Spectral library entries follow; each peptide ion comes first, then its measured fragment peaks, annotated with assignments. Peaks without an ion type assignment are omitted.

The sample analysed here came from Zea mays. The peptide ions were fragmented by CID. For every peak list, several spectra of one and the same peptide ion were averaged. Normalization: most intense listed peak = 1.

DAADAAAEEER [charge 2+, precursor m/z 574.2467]
(304.156,0.063) <y2+>
(355.120,0.046) <b4-H2O+>
(373.129,0.205) <b4+>
(416.167,0.047) <y3-NH3+>
(426.153,0.065) <b5-H2O+>
(433.197,0.122) <y3+>
(444.164,0.152) <b5+>
(497.190,0.052) <b6-H2O+>
(515.199,0.106) <b6+>
(562.237,0.269) <y4+>
(565.231,0.057) <precursor-H2O++>
(615.260,0.039) <y5-H2O+>
(633.273,0.899) <y5+>
(704.310,1.000) <y6+>
(775.346,0.752) <y7+>
(872.365,0.048) <y8-H2O+>
(890.372,0.933) <y8+>
(943.402,0.051) <y9-H2O+>
(961.408,0.446) <y9+>
ID confidence: near certain, 99%